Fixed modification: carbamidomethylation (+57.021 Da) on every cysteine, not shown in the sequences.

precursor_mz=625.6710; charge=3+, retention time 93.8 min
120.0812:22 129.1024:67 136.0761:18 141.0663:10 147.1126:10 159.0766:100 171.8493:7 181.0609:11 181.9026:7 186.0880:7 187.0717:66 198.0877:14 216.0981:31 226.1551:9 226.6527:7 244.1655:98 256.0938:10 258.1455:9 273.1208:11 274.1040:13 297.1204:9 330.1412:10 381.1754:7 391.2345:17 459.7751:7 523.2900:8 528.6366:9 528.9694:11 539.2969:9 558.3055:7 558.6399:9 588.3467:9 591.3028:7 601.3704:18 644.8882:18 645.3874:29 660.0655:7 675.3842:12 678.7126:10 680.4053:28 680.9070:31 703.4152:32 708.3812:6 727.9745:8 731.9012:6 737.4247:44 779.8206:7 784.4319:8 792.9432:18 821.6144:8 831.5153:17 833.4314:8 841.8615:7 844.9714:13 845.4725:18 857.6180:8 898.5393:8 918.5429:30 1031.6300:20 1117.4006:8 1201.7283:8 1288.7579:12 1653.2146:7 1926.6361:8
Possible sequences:
  DASQNASGLLSKGLAAFPK	firm
Modified residues: none | Formula: C82H135N23O27 | Share of listed intensity explained: 73% | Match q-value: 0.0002 | From protein: Perilipin-4-like isoform X1 (LOC113502218, A0A7E5WFK9) | Protein positions: 1097-1115 | Observed mass: 1873.991 Da | Order not fixed by the main ion series: D1-A2, G8-L9, G13-A16
Ions assigned: 120.0812 -> Imm-F | 129.1024 -> y1-H2O | 147.1126 -> y1 | 159.0766 -> a2 | 186.0880 -> NA internal | 187.0717 -> b2 | 198.0877 -> SQ-H2O internal | 216.0981 -> SQ internal | 226.1551 -> y2-H2O | 244.1655 -> y2 | 256.0938 -> b3-H2O | 258.1455 -> SGL internal | 273.1208 -> NAS internal | 274.1040 -> b3 | 330.1412 -> SQN internal | 391.2345 -> y3 | 459.7751 -> y9++ | 601.3704 -> y12++ | 644.8882 -> y13++ | 680.4053 -> y14++ | 680.9070 -> y14++ isotope | 703.4152 -> y7 | 737.4247 -> y15++ | 792.9432 -> y16-NH3++ | 831.5153 -> y8 | 844.9714 -> y17++ | 845.4725 -> y17++ isotope | 918.5429 -> y9 | 1031.6300 -> y10 | 1201.7283 -> y12 | 1288.7579 -> y13

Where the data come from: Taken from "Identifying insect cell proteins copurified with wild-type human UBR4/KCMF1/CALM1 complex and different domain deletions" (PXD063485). The sample material stems from Trichoplusia ni. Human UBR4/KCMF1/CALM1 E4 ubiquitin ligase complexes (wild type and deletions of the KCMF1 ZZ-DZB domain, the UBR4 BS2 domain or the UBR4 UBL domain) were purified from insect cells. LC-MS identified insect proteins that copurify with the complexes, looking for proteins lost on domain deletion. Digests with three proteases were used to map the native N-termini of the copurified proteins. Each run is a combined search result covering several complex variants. Sample conditions: strain: High Five cells; material: purified recombinant human UBR4/KCMF1/CALM1 complex with copurified insect proteins; extract: HisTrap affinity and size-exclusion purification. Protein cleavage by Asp-N. Acquired on Orbitrap Exploris 480 with HCD.